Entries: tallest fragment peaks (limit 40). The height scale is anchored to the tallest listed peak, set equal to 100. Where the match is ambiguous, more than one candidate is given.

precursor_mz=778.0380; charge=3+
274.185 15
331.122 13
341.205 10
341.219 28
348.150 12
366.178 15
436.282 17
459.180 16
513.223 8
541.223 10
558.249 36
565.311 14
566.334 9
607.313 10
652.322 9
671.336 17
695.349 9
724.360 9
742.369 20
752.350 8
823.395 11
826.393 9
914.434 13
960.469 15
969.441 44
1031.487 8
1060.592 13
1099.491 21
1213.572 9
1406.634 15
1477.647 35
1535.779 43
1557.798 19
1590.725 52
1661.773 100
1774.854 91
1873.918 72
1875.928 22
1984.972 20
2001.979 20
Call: DSGAQVLAIAC[+57.0215]NTAHAYAEDVR
ID confidence: 99%
Competing matches: n/a
Monoisotopic mass: 2331.0914 Da
Precursor error: +0.3 ppm
Share of listed intensity explained: 63%
Bond coverage: 10 of 21
Protein: Aspartate racemase (CCNA_02113, A0A0H3C877)
Taxon: Caulobacter vibrioides
Observed mass: 2331.092 Da
Residues the ladder does not order: D1-A4, A10-T13, A14-H15, Y17-D20, V21-R22
Peak assignments: 274.185 [y2], 331.122 [b4], 341.219 [internal QVL], 459.180 [b5], 541.223 [b6-17], 558.249 [b6], 671.336 [b7], 724.360 [b8-18], 742.369 [b8], 752.350 [y6], 823.395 [y7], 1031.487 [y9], 1477.647 [y13], 1590.725 [y14], 1661.773 [y15], 1774.854 [y16], 1873.918 [y17], 1984.972 [y18-17], 2001.979 [y18]

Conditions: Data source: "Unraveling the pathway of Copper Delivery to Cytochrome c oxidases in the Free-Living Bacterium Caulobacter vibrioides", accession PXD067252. The biological material was derived from Caulobacter vibrioides NA1000. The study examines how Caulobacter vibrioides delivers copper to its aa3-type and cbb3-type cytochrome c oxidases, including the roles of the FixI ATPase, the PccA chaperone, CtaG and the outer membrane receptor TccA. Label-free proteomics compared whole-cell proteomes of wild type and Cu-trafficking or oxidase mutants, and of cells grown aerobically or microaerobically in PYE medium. Sample conditions: strain: NA1000; material: whole cells. Protein digestion was performed with trypsin. MS used: timsTOF Pro.